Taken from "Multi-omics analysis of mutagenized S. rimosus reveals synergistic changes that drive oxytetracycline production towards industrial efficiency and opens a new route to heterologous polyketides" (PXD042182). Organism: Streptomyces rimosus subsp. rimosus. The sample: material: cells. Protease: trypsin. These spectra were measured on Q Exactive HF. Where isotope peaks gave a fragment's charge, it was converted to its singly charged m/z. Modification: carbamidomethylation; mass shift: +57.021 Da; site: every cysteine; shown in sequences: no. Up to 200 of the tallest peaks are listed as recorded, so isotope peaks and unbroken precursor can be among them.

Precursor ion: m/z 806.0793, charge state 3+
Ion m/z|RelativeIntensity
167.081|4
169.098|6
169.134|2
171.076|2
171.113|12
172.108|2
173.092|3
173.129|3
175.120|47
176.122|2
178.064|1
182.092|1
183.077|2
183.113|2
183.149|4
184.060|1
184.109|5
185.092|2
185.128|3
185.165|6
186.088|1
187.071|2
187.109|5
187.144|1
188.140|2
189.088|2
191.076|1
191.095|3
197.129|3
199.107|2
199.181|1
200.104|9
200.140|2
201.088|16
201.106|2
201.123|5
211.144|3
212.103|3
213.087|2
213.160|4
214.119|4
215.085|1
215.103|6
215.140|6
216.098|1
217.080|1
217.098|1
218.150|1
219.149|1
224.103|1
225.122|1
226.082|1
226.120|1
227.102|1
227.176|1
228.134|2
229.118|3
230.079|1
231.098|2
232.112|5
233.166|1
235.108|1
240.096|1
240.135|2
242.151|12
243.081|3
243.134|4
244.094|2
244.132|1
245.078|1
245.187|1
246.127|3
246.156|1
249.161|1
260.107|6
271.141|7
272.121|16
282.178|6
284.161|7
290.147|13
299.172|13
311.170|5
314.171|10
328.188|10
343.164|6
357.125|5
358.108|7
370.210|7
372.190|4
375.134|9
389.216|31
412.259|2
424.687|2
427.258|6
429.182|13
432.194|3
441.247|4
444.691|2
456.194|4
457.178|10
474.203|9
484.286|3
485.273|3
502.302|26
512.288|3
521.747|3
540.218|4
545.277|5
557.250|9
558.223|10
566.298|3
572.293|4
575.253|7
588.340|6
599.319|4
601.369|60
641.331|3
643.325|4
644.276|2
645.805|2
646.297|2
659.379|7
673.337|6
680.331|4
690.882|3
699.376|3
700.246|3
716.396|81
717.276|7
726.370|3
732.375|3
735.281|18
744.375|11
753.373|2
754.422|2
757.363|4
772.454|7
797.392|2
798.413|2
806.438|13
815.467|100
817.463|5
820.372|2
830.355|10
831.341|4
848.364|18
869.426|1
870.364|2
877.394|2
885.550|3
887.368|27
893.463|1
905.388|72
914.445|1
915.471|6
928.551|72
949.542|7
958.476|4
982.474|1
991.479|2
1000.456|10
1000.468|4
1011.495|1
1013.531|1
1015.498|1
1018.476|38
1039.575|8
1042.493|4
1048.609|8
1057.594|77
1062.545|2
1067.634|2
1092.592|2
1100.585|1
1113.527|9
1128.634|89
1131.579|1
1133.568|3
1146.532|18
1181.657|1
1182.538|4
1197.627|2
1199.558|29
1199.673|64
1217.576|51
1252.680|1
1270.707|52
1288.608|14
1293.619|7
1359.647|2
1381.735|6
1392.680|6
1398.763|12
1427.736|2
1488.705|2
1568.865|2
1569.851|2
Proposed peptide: QMDVTCIGLQAAAELVDVLVDR, very strong, 99%
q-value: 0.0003
Source protein: DUF7683 domain-containing protein (SRIMR7_05150, A0ABY3YU91)
Position in protein: 28-49
Taxon: Streptomyces rimosus
Observed mass: 2415.216 Da
Order not shown by the fragments: Q1-M2
Peaks accounted for: 175.120: y(1); 290.147: y(2); 389.216: y(3); 502.302: y(4); 601.369: y(5); 716.396: y(6); 815.467: y(7); 928.551: y(8); 1057.594: y(9); 1128.634: y(10); 1199.673: y(11); 1270.707: y(12); 1398.763: y(13); 1568.865: y(15); 260.107: b(2); 375.134: b(3); 474.203: b(4); 575.253: b(5); 735.281: b(6); 848.364: b(7); 905.388: b(8); 1018.476: b(9); 1146.532: b(10); 1217.576: b(11); 1288.608: b(12); 1359.647: b(13); 372.190: y(3)-NH3; 484.286: y(4)-H2O; 485.273: y(4)-NH3; 699.376: y(6)-NH3; 1039.575: y(9)-H2O; 1181.657: y(11)-H2O; 1381.735: y(13)-NH3; 690.882: y(13)-H2O 2+; 243.081: b(2)-NH3; 357.125: b(3)-H2O; 358.108: b(3)-NH3; 456.194: b(4)-H2O; 457.178: b(4)-NH3; 558.223: b(5)-NH3; 717.276: b(6)-H2O; 830.355: b(7)-H2O; 831.341: b(7)-NH3; 1000.456: b(9)-H2O; 1199.558: b(11)-H2O; 232.112: a(2); 820.372: a(7); 877.394: a(8); 171.113: internal-IG; 172.108: internal-QA-CO; 173.092: internal-AE-CO; 173.129: internal-VT-CO; 183.077: internal-AE-H2O; 183.113: internal-VT-H2O; 185.165: internal-LV-CO; 187.109: internal-DV-CO; 200.104: internal-QA; 201.088: internal-AE; 201.123: internal-VT; 213.160: internal-LV; 214.119: internal-AAA; 215.103: internal-DV; 215.140: internal-EL-CO; 225.122: internal-EL-H2O; 242.151: internal-LQ; 243.134: internal-EL; 271.141: internal-QAA; 299.172: internal-GLQ; 314.171: internal-AEL; 328.188: internal-LVD; 343.164: internal-AAAE; 370.210: internal-GLQA; 412.259: internal-IGLQ; 427.258: internal-LVDV; 432.194: internal-TCIG; 176.122: y(1) 13C; 201.106: internal-QA 13C